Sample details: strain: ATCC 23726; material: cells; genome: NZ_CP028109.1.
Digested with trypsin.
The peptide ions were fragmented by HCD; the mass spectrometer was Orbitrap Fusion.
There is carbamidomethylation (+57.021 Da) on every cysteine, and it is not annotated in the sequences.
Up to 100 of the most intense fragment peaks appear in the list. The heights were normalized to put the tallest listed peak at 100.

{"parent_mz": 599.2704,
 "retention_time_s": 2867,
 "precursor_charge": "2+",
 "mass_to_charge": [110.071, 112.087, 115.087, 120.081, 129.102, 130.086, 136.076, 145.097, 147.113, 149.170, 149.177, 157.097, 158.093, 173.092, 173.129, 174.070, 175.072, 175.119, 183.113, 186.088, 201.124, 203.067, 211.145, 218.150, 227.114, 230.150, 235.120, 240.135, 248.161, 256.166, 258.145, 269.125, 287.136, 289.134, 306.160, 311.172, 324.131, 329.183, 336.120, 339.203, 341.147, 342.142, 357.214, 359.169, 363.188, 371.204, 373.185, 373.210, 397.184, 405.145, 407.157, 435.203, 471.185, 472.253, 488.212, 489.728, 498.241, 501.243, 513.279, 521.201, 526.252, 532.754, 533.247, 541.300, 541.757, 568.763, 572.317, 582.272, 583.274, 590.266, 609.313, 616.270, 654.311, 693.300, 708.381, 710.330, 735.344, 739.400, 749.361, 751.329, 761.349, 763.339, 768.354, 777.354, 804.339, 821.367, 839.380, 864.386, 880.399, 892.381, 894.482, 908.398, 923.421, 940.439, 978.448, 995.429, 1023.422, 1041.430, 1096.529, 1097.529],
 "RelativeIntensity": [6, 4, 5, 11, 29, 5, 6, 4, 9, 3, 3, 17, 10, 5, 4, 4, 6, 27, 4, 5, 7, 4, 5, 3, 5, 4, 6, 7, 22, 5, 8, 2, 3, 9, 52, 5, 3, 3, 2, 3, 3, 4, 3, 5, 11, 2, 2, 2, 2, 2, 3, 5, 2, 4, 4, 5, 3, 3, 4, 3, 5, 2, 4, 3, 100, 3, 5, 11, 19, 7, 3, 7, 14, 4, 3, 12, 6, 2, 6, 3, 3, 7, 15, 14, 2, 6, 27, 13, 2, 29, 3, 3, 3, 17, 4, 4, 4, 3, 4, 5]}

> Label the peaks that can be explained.
175.119  y1+ +R
306.160  y2+ +M
435.203  y3+ +E
582.272  y4+ +F
710.330  y5+ +Q
839.380  y6+ +E
498.241  y7++ +R
541.757  y8++ +S
203.067  b2+ +DS
359.169  b3+ +R
488.212  b4+ +E
616.270  b5+ +Q
763.339  b6+ +F
892.381  b7+ +E
1023.422  b8+ +M
158.093  y1-NH3+
289.134  y2-NH3+
693.300  y5-NH3+
821.367  y6-H2O+
978.448  y7-NH3+
489.728  y7-NH3++
532.754  y8-H2O++
533.247  y8-NH3++
342.142  b3-NH3+
471.185  b4-NH3+
175.072  a2+
735.344  a6+
864.386  a7+
995.429  a8+
590.266  precursor-H2O++
373.185  SRE internal
501.243  SREQ internal
112.087  Imm-R-NH3
120.081  Imm-F

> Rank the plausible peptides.
DSREQFEMR (prob. 99%)
Likely also present: VGVTANAGYDTK (2+, m/z 598.30): y1+ 147.113, b2+ 157.097, y2+ 248.161, b3+ 256.166, b4+ 357.214, y3+ 363.188, y4+ 526.252, y5+ 583.274, y6+ 654.311, y7+ 768.354, y9+ 940.439, y11+ 1096.529